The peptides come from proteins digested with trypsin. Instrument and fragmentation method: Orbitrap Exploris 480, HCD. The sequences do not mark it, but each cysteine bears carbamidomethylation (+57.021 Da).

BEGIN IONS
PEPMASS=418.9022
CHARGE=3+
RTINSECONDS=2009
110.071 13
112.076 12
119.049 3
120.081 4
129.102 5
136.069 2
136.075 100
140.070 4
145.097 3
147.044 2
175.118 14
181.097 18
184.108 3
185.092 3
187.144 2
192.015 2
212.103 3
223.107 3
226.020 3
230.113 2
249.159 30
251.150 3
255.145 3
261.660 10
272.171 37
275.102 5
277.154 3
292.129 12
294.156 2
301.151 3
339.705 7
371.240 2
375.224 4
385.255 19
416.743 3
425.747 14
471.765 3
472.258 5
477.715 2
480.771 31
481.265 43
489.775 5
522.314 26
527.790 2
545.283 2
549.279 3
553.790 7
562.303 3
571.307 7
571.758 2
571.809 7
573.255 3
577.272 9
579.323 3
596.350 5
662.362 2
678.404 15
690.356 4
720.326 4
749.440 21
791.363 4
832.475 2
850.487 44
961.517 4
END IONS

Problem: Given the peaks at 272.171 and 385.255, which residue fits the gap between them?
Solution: Observed 113.084, residue mass 113.084, matched to leucine or isoleucine (L/I).

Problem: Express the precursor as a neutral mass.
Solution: 1253.685 Da, the result of (m/z minus 1.00728) times 3.

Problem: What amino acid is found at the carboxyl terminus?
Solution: Arginine, written R.

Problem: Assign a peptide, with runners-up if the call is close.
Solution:
* IYQTAK(fo)HLPR - 90%

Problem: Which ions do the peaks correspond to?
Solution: 136.075 is immonium Y; 850.487 is y7; 481.265 is y8-NH3(2+); 272.171 is y2; 480.771 is y8-H2O(2+); 249.159 is a2; 522.314 is y4; 749.440 is y6; 385.255 is y3; 678.404 is y5; 425.747 is y7(2+); 175.118 is y1; 110.071 is immonium H; 292.129 is int YQ; 261.660 is y4(2+); 571.809 is y9(2+) 13C; 571.307 is y9(2+); 339.705 is y5(2+); 489.775 is y8(2+); 961.517 is y8-NH3; 375.224 is y6(2+); 212.103 is int QT-H2O; 416.743 is y7-H2O(2+); 255.145 is y2-NH3; 301.151 is int QTA; 277.154 is b2; 562.303 is y9-H2O(2+); 251.150 is int HL; 230.113 is int QT; 294.156 is int K(fo)H; 832.475 is y7-H2O

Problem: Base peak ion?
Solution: The ion immonium Y gives the peak at m/z 136.075; it corresponds to the immonium ion of tyrosine.

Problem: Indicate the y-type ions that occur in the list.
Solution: y1, y2, y3, y4, y5, y6, y7, y8 and y9.

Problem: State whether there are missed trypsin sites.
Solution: No missed cleavages.

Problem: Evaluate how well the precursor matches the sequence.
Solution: Error -2.6 ppm vs. calculated m/z 418.9033.